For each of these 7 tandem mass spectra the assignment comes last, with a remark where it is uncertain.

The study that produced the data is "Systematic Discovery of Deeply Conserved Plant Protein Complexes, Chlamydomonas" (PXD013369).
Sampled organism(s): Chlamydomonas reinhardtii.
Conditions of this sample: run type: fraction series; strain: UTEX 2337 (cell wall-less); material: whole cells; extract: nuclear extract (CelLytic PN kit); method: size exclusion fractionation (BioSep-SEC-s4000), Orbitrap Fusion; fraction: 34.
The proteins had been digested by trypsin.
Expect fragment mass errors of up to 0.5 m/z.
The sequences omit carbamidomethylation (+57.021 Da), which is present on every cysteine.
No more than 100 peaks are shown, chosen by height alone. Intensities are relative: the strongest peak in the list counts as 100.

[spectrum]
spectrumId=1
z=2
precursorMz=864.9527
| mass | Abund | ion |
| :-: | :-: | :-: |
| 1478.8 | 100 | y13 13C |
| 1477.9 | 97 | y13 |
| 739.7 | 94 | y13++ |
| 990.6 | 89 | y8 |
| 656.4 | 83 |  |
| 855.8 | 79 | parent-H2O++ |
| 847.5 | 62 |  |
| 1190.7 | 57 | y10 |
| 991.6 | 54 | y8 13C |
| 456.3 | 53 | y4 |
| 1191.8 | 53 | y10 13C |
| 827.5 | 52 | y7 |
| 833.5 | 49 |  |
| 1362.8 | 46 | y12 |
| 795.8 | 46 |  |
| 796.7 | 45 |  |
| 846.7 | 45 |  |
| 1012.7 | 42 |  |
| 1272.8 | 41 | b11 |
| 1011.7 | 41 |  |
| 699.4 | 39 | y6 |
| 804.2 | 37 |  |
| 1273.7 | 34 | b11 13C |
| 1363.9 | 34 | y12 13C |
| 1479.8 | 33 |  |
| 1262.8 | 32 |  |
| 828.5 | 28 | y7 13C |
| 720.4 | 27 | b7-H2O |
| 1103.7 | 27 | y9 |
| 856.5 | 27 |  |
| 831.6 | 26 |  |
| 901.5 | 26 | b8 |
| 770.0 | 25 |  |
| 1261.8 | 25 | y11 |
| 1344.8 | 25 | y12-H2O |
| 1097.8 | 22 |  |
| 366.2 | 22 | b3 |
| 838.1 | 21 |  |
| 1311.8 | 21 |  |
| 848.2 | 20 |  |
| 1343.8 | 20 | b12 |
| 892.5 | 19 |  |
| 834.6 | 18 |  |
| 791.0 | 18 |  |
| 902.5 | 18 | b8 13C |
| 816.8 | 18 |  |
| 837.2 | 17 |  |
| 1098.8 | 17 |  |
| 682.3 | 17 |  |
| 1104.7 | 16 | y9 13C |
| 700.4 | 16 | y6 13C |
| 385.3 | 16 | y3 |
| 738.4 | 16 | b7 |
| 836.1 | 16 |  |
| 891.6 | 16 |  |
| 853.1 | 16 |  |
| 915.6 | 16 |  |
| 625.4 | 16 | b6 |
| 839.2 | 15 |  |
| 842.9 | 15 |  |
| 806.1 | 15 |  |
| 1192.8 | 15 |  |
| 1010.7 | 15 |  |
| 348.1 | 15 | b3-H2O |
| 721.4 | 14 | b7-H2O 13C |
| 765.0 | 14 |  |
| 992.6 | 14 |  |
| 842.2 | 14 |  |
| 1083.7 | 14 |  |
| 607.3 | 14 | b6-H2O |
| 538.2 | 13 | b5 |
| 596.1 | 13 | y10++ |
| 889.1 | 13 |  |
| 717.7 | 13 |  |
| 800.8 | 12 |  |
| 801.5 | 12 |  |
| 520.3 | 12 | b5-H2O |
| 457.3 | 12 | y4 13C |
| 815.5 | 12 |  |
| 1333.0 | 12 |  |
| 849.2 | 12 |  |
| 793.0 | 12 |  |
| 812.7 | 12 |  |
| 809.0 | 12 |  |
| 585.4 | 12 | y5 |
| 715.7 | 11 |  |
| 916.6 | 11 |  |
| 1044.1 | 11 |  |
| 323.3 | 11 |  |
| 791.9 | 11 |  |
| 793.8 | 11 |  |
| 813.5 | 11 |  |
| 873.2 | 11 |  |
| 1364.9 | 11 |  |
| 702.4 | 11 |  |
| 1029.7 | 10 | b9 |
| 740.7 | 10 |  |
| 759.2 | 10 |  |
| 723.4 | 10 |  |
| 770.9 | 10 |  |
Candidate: HIDTASIYKNEAPIR as its M+1 isotope - very strong
Bonds covered: 11 of 14 | Protein match: NADP-dependent oxidoreductase domain-containing protein (CHLRE_03g201327v5, A0A2K3DZK4) | Precursor neutral mass: 1727.891 Da (M+1 peak)

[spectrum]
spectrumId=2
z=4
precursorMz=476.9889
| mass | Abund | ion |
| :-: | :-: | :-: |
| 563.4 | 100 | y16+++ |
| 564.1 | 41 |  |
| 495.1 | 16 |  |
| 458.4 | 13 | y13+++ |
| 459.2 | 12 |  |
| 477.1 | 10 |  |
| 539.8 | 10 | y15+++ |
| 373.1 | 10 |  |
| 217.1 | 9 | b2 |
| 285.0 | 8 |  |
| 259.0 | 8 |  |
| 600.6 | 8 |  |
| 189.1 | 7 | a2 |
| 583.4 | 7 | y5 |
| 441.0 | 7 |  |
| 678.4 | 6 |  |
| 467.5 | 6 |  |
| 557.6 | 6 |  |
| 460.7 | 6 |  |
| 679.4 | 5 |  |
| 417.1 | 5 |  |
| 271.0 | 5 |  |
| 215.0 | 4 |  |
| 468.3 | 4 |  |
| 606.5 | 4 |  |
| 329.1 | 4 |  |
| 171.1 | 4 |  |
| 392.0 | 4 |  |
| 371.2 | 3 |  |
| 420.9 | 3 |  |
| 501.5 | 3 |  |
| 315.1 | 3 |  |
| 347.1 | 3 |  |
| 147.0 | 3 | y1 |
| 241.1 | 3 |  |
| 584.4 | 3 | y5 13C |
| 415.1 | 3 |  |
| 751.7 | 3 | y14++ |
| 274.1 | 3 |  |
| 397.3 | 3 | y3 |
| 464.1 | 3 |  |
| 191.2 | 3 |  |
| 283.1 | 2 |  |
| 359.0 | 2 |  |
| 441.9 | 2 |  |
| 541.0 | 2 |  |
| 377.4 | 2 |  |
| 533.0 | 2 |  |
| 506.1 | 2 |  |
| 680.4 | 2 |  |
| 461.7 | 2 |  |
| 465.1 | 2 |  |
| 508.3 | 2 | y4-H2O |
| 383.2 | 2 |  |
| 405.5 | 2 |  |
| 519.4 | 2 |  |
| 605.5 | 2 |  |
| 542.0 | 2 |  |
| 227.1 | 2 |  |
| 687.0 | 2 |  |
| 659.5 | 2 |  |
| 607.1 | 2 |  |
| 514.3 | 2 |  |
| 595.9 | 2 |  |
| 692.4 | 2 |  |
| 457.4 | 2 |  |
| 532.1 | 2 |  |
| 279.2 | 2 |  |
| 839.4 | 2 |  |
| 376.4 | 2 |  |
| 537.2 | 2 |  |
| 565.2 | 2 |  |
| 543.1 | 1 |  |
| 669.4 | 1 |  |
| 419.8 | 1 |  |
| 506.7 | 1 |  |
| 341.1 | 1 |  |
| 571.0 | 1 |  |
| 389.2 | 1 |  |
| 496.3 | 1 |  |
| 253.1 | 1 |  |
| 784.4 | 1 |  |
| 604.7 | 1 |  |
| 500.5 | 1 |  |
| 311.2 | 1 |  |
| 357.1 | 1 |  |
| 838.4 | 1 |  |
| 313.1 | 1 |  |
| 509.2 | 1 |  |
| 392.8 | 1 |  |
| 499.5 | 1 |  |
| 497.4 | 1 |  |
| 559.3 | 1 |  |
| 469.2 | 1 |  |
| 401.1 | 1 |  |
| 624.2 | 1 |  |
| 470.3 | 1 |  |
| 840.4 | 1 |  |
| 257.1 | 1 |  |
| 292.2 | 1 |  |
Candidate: SEADEYKAGLSGLGEHIK as its M+1 isotope - very strong
Bonds covered: 7 of 17 | Protein match: Ribosome assembly factor mrt4 (CHLRE_06g261700v5, A0A2K3DMS1) | Precursor neutral mass: 1903.926 Da (M+1 peak)

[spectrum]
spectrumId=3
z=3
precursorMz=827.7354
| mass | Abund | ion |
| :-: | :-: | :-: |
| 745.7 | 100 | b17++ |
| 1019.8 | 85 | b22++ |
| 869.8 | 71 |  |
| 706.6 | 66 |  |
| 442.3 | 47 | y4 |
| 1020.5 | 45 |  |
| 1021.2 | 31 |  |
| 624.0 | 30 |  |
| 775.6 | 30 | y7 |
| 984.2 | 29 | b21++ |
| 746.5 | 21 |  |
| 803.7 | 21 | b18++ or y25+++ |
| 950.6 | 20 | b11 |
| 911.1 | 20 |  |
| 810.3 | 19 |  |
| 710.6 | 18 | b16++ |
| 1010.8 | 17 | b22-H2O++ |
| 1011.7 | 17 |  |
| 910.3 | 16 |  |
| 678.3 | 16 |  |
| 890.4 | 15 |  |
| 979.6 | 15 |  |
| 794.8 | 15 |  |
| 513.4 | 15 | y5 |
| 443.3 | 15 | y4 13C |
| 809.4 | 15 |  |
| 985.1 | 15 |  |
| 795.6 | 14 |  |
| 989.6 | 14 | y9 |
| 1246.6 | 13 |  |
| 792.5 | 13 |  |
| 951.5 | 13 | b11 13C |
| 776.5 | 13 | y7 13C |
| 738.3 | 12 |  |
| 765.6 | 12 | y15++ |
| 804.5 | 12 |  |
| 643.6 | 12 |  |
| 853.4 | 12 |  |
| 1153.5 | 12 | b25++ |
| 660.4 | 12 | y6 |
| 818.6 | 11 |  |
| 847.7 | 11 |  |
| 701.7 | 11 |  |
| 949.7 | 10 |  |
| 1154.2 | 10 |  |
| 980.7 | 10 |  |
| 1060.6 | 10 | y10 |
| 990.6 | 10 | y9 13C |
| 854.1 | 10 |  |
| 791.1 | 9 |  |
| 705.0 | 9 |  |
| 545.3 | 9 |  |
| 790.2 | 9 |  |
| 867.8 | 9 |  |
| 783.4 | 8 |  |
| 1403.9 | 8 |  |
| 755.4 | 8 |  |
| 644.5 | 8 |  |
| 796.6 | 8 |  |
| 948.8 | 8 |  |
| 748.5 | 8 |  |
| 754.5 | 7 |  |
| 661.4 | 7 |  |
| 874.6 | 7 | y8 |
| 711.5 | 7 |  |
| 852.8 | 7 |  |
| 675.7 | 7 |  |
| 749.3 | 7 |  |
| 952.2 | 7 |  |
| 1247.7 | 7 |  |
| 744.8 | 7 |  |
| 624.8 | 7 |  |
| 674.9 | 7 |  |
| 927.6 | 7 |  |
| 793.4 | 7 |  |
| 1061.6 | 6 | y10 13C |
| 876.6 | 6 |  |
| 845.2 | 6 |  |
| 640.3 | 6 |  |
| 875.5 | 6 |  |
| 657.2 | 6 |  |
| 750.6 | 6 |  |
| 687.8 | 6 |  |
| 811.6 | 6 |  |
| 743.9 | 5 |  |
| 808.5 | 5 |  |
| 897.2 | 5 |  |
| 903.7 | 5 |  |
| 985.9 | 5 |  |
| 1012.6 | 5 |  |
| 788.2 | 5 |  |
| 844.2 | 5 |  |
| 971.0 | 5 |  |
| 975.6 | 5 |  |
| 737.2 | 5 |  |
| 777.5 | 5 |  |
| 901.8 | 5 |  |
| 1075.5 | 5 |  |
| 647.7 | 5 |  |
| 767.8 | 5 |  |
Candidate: AAGAHTGGPTEPVMAAADVDFAPAVR as its M+2 isotope - strong
Bonds covered: 9 of 25 | Protein match: Uncharacterized protein (CHLRE_10g432400v5, A0A2K3D9Y3) | Precursor neutral mass: 2480.184 Da (M+2 peak)

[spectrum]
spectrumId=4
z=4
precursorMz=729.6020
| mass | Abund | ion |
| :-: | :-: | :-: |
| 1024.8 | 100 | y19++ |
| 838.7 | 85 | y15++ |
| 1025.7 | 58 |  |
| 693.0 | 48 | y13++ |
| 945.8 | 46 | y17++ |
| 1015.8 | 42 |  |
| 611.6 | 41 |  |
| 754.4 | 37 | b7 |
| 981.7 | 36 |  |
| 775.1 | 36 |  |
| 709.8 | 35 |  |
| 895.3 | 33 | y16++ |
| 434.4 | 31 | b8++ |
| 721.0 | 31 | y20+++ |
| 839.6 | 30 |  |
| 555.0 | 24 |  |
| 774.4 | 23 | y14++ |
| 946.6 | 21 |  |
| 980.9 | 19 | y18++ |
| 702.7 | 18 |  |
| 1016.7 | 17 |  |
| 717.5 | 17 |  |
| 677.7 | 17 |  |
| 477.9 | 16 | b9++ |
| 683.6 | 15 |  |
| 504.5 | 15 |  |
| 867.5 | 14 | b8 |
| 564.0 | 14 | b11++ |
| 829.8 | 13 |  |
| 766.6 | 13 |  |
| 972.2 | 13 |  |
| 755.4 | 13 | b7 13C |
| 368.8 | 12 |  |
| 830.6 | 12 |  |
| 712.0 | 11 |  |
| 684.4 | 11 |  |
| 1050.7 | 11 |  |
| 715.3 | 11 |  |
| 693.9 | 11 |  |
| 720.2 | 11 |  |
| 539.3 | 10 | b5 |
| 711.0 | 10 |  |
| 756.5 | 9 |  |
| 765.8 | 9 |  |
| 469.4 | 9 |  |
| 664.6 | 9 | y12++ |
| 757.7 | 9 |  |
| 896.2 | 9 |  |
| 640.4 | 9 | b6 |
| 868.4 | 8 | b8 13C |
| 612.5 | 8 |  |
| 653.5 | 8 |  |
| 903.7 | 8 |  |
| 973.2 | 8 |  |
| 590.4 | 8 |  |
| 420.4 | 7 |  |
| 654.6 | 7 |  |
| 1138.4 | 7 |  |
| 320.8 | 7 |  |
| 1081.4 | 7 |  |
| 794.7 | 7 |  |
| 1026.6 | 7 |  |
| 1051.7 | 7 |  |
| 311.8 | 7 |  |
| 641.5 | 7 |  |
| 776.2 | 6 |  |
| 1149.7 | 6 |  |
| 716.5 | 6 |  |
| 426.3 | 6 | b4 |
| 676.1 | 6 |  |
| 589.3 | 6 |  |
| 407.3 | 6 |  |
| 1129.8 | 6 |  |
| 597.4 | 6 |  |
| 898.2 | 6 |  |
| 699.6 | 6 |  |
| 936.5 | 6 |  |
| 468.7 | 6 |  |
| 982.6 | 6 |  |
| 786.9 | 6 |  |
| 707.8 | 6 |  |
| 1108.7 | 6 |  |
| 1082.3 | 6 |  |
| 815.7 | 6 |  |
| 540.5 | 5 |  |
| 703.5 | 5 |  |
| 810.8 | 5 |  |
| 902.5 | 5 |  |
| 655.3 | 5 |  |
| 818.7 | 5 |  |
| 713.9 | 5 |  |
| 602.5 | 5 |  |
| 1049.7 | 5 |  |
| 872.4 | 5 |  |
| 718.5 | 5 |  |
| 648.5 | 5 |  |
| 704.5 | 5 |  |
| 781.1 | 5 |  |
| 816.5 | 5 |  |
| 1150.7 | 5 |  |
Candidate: HGACITNISATLQYGATWWQAHASAAK as its M+1 isotope - very strong
Bonds covered: 12 of 26 | Protein match: 2,4-dienoyl-CoA reductase [(3E)-enoyl-CoA-producing] (CHLRE_17g731850v5, A0A2K3CR15) | Precursor neutral mass: 2914.379 Da (M+1 peak)

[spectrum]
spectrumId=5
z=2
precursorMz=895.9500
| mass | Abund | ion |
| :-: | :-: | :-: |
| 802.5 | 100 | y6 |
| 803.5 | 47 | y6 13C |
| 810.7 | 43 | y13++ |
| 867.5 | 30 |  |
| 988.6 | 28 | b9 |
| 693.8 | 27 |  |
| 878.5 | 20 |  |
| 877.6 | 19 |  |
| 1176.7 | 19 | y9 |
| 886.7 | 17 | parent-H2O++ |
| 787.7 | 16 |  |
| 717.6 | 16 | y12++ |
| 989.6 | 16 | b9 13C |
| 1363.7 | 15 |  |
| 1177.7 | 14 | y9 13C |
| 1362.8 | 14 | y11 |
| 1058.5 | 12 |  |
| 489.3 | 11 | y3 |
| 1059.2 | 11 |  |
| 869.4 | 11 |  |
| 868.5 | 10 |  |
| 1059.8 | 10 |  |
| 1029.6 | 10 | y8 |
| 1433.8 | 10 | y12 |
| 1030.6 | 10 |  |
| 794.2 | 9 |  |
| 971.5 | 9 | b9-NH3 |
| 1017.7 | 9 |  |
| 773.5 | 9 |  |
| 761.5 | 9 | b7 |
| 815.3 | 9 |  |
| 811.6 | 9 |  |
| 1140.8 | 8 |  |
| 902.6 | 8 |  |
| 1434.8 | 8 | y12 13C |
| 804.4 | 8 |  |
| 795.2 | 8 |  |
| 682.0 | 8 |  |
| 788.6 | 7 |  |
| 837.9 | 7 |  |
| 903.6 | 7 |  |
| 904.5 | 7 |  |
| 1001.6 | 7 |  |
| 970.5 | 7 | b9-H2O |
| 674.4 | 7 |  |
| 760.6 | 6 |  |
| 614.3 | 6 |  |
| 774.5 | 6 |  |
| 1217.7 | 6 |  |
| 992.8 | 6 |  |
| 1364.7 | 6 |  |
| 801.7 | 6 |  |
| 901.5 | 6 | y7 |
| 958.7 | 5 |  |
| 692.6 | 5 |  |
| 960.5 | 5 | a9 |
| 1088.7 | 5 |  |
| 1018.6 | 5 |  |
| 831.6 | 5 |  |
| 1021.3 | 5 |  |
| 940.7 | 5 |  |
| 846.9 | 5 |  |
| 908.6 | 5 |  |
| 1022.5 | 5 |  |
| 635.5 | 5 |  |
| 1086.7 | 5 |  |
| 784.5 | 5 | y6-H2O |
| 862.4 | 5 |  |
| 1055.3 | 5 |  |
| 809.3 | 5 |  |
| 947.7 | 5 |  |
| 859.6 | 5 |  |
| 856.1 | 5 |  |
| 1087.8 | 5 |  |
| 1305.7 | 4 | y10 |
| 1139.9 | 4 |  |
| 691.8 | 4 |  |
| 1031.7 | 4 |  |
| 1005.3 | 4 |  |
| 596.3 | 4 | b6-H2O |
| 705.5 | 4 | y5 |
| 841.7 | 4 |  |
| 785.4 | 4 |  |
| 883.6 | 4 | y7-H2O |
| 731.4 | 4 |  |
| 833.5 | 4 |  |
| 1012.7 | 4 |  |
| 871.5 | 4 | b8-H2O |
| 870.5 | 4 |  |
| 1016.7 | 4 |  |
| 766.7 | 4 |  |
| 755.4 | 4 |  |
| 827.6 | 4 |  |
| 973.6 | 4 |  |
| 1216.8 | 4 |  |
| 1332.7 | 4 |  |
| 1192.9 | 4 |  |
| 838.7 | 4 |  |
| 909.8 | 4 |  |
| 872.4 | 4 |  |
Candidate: GIWAGEFQVPSEWRK as its M+1 isotope - very strong
Bonds covered: 10 of 14 | Protein match: TNase-like domain-containing protein (CHLRE_01g048150v5, A0A2K3E7W0) | Precursor neutral mass: 1789.885 Da (M+1 peak)

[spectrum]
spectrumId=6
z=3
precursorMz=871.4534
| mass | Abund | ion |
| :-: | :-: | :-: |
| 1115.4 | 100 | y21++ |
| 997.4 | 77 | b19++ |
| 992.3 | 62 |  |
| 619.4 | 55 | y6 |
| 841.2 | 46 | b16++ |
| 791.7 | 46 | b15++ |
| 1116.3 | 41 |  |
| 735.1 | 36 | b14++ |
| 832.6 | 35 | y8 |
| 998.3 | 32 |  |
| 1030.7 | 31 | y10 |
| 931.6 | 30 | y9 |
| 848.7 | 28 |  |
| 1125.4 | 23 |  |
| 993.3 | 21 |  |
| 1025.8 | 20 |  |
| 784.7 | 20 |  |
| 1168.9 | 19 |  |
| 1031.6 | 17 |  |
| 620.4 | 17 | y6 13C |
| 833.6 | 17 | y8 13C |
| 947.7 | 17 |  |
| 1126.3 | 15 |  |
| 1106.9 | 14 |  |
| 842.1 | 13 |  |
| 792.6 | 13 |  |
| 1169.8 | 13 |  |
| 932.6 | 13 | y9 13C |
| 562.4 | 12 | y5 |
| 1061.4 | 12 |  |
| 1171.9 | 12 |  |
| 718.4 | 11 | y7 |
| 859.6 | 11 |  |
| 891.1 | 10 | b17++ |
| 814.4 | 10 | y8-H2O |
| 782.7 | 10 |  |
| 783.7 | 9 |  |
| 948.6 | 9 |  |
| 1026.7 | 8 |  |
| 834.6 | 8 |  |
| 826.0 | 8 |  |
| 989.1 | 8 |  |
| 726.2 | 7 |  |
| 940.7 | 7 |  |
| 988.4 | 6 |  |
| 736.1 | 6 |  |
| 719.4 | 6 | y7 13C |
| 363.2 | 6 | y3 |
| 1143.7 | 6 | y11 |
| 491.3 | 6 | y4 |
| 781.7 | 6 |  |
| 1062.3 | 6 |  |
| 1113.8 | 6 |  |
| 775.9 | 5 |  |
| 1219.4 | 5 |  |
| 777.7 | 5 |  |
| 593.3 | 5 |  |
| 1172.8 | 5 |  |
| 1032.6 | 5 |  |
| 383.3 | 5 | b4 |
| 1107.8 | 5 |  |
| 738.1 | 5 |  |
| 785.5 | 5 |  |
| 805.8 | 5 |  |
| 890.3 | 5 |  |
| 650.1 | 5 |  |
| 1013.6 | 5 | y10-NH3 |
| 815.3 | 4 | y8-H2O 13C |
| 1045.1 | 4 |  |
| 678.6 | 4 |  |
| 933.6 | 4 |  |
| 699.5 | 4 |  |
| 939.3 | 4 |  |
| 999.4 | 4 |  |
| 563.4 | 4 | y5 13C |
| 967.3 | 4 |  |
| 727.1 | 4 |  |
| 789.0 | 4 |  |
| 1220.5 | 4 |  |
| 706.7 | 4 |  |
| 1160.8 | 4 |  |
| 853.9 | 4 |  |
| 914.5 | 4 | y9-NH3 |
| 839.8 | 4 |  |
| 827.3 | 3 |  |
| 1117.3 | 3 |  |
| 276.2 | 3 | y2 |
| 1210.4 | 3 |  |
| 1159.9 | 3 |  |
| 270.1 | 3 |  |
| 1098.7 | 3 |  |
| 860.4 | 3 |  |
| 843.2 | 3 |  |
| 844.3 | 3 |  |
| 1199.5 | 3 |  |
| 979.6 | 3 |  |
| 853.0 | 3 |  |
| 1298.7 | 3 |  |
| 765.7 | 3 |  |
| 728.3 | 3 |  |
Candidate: GLVIPAQGTRDDN(+0.98)MIVVNVGAQSTR - moderate; or GLVIPAQGTRDDNMIVVNVGAQSTR as its M+1 isotope - very weak; or GLVIPAQ(+0.98)GTRDDNMIVVNVGAQSTR - very weak
The 1 Da shift has two readings: isotope or deamidation.
Precursor neutral mass: 2611.338 Da

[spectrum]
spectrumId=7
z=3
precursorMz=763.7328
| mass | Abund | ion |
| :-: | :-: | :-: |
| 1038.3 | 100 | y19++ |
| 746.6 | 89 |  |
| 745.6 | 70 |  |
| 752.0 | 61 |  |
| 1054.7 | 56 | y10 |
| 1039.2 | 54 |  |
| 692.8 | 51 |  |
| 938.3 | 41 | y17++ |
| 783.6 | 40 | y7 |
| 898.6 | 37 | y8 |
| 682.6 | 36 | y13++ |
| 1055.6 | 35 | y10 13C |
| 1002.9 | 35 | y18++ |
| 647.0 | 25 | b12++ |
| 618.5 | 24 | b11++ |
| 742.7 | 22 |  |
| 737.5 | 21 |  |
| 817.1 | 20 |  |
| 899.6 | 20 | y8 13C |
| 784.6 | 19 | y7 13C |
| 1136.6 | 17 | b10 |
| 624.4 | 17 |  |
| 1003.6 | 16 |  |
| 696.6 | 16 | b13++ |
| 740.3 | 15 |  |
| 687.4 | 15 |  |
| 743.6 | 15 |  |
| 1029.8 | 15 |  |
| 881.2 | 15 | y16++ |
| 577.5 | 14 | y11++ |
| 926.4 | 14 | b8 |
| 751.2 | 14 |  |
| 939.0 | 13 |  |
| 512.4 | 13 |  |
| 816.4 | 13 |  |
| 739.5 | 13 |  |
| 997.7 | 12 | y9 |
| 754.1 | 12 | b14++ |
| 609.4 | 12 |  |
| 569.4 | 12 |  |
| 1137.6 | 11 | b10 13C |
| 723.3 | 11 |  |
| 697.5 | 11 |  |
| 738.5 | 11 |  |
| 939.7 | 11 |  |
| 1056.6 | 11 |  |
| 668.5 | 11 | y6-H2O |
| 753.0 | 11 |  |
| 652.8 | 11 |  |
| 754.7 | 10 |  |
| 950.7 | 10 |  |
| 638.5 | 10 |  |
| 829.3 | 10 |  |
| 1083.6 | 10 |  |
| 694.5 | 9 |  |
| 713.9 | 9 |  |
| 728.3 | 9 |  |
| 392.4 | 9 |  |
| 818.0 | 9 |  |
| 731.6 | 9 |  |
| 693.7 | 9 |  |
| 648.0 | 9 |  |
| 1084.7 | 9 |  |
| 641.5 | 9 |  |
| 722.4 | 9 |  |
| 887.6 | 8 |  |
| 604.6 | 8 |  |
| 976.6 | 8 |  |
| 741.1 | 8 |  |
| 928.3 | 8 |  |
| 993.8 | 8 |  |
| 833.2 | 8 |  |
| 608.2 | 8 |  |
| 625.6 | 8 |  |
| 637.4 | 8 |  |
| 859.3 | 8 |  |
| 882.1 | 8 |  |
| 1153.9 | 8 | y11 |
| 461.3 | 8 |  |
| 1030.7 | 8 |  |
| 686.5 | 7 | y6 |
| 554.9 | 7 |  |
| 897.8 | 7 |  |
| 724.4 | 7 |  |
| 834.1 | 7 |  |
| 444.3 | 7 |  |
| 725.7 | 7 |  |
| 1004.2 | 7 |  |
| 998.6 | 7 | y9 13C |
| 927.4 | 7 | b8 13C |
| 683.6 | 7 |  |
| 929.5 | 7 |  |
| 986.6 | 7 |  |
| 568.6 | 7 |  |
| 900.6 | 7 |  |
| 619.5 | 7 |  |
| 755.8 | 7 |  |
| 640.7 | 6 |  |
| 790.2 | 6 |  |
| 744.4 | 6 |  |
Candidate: DVAENEVFPLVGVDPLIEIAK with a sodium ion in place of a proton (+21.982 Da); the site is not settled - strong
Protein match: Citrate synthase (CHLRE_03g149100v5, A0A2K3DVJ7) | Precursor neutral mass: 2288.177 Da